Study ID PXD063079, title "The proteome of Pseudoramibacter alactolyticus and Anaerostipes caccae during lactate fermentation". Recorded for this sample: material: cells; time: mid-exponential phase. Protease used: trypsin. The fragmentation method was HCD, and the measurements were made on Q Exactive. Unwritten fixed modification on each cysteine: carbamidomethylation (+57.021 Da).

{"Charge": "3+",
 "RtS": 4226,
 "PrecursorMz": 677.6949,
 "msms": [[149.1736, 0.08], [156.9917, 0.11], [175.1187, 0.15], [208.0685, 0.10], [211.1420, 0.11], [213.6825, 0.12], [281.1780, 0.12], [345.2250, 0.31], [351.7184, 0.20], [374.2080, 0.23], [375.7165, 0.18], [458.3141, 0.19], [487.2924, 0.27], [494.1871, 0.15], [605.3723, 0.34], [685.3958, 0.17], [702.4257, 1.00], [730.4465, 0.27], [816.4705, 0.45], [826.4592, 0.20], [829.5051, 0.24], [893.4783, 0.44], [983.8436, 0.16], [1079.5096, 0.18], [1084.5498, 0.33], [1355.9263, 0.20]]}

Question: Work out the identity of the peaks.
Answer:
702.4257,y6
816.4705,y7
605.3723,y5
1084.5498,b9
345.2250,y3
487.2924,b4
374.2080,b3
826.4592,b7
351.7184,y6 2+
458.3141,y4
685.3958,y6-NH3
175.1187,y1
211.1420,b2

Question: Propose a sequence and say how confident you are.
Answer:
* LPYLPLEEEMNPFLGLR (confident)

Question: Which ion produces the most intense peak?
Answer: Ion: y6. m/z: 702.4257. Corresponds to the last 6 residues (PFLGLR), charge 1+.

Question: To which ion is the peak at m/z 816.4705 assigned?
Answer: Assignment for m/z 816.4705: y7, i.e. the last 7 residues (NPFLGLR), charge 1+.

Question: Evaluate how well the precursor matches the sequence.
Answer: Theory gives m/z 677.6922; the error is then +4.0 ppm.